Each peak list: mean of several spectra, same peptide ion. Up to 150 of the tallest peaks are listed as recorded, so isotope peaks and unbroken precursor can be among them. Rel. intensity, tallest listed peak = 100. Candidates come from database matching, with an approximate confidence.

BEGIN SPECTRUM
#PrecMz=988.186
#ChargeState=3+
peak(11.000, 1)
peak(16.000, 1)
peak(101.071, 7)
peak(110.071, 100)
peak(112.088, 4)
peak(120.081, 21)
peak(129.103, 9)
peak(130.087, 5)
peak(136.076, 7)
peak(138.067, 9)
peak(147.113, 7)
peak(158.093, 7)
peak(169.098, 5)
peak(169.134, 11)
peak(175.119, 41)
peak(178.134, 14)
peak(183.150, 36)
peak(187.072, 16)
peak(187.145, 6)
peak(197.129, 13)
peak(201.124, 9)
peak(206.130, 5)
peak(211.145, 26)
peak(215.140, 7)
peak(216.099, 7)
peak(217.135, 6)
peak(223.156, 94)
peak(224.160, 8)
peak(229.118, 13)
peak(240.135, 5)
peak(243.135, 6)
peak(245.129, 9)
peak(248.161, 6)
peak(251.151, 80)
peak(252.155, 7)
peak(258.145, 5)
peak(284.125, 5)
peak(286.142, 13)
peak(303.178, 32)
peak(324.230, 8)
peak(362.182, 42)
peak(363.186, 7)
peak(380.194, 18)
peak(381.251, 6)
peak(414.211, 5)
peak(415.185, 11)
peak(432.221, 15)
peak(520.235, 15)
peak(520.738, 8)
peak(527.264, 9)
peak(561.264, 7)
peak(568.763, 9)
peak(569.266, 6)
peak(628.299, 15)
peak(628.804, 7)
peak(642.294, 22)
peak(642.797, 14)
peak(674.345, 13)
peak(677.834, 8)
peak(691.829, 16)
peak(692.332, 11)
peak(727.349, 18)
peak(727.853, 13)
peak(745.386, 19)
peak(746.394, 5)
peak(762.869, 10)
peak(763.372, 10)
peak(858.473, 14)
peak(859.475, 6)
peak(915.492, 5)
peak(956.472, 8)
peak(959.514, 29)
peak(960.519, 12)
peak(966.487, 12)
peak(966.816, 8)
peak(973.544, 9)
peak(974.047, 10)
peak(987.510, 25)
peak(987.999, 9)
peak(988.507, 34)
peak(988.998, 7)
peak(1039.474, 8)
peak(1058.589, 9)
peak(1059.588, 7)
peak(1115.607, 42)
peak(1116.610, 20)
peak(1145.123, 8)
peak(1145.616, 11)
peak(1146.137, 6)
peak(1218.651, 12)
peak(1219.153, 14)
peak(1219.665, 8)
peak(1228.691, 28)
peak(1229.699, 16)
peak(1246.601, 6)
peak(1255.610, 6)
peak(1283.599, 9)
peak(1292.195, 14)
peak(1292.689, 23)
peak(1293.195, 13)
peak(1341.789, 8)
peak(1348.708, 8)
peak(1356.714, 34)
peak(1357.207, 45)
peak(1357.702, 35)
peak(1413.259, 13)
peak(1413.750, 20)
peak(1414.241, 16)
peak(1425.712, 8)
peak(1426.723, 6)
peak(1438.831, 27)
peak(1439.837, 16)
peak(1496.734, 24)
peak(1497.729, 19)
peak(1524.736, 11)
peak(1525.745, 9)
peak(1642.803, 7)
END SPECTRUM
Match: HLEFFNTQPFVAAPILGVTLALEEQR, carrying a sodium ion in place of a proton (+21.982 Da) at an undetermined site
Posterior probability: 99%
Labelled peaks:
mz,ion
101.07,imm. Q
110.07,imm. H
112.09,imm. R-NH3
120.08,imm. F
158.09,y_1-NH3
169.10,internal-AP
175.12,y_1
183.15,internal-PI-CO
187.15,internal-TL-CO
197.13,internal-TL-H2O
201.12,internal-VT
211.15,internal-PI
215.14,internal-TL
216.10,internal-NT
217.14,internal-PF-CO
223.16,a_2
224.16,a_2 isotope
240.14,internal-AAP
243.14,internal-LE
245.13,internal-PF
251.15,b_2
252.16,b_2 isotope
258.15,internal-GVT
303.18,y_2
324.23,internal-PIL
381.25,internal-PILG
414.21,y_3-H2O
432.22,y_3
520.24,b_8(2+)
520.74,b_8(2+) isotope
561.26,y_4
568.76,b_9(2+)
569.27,b_9(2+) isotope
642.29,b_10(2+)
642.80,b_10(2+) isotope
674.35,y_5
691.83,b_11(2+)
692.33,b_11(2+) isotope
727.35,b_12(2+)
727.85,b_12(2+) isotope
745.39,y_6
746.39,y_6 isotope
762.87,b_13(2+)
763.37,b_13(2+) isotope
858.47,y_7
859.48,y_7 isotope
959.51,y_8
960.52,y_8 isotope
1039.47,b_8
1058.59,y_9
1059.59,y_9 isotope
1115.61,y_10
1116.61,y_10 isotope
1145.12,b_21(2+)
1145.62,b_21(2+) isotope
1228.69,y_11
1229.70,y_11 isotope
1283.60,b_10
1341.79,y_12
1356.71,y_24(2+)
1357.21,y_24(2+) isotope
1357.70,y_24(2+) 2nd isotope
1413.26,y_25(2+)
1413.75,y_25(2+) isotope
1414.24,y_25(2+) 2nd isotope
1438.83,y_13
1439.84,y_13 isotope
1496.73,a_13
1497.73,a_13 isotope
1524.74,b_13
1525.75,b_13 isotope

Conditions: The sample is from Escherichia coli. The technique used to fragment the peptides was HCD.